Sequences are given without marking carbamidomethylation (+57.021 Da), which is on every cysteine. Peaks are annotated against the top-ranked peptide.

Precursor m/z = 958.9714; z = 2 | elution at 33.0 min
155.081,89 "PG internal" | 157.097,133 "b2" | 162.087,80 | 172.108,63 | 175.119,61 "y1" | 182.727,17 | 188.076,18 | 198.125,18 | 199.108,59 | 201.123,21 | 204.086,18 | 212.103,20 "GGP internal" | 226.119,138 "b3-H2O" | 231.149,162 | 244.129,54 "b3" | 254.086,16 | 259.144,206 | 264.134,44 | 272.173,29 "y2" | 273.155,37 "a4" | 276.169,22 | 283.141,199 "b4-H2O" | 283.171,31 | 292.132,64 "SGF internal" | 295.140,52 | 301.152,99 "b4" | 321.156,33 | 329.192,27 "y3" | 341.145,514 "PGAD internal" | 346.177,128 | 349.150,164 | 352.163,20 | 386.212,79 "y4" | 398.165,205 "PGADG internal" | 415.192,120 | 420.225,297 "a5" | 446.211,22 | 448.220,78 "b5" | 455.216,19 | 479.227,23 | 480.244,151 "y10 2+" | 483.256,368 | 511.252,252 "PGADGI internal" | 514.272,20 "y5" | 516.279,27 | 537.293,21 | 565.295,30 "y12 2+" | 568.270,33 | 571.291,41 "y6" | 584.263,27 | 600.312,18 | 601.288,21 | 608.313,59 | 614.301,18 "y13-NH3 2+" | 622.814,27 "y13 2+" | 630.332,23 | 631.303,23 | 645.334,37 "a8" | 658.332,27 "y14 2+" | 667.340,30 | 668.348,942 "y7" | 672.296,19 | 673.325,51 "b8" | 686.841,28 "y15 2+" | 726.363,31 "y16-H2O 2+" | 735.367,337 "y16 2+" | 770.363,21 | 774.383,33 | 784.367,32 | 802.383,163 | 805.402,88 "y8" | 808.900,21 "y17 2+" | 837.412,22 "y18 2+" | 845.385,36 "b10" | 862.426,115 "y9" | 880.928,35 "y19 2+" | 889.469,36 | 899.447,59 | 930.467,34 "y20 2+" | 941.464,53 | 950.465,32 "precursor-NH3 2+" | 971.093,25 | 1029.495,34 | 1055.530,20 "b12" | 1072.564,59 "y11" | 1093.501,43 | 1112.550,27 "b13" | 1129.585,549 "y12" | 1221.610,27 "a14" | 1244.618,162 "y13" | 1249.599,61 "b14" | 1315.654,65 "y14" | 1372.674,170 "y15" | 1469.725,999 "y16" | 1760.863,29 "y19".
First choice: GVSGFPGADGIPGHPGQGGPR
ID confidence: confident
PTMs: none; Theoretical neutral mass: 1915.9289 Da; Precursor error: -0.3 ppm; Residues the ladder does not order: none

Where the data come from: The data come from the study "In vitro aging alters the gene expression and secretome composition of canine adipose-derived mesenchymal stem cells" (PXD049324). Sample source (organism): Canis lupus familiaris. Sample conditions: strain: adipose-derived mesenchymal stem cells; material: secretome (conditioned culture medium); health: healthy donor; medium: serum-free DMEM low glucose, 48 h; extract: TCA/deoxycholate protein precipitation, trypsin digest. Proteins were digested with trypsin. Which instrument? Q Exactive Plus.